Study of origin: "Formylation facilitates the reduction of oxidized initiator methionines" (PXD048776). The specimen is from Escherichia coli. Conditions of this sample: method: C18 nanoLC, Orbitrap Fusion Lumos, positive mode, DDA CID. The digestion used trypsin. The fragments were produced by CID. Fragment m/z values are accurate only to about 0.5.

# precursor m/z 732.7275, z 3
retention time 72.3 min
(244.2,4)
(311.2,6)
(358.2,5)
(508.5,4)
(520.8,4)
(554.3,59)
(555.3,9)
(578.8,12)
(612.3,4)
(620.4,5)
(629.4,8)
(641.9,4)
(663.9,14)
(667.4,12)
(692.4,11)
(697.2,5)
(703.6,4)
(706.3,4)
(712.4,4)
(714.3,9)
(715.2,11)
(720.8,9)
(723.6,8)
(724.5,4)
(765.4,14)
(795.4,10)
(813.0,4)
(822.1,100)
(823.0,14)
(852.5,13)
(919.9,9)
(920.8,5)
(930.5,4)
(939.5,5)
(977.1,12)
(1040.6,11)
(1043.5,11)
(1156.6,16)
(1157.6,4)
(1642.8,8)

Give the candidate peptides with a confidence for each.
1. VQGVDLGNM[Oxidation]IITSGQIPVNPK 99%

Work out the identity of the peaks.
822.1,b16²⁺
554.3,y5
1156.6,b11
765.4,b8-H2O or b15²⁺
663.9,b13-H2O²⁺
852.5,y8
667.4,y6
578.8,b11²⁺
977.1,b19²⁺
692.4,b14-H2O²⁺
1040.6,y10
1043.5,b10
795.4,y7
555.3,y5 13C
919.9,b18²⁺
1642.8,b16
629.4,b12²⁺
939.5,y9
620.4,b12-H2O²⁺
358.2,y3
813.0,b16-H2O²⁺
612.3,b6
520.8,y10²⁺
244.2,y2
1157.6,b11 13C
930.5,b9

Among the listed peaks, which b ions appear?
b6, b9, b10, b11, b12, b16, b18 and b19.

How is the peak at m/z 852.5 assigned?
The ion y8 gives the peak at m/z 852.5; it corresponds to the last 8 residues (GQIPVNPK), charge 1+.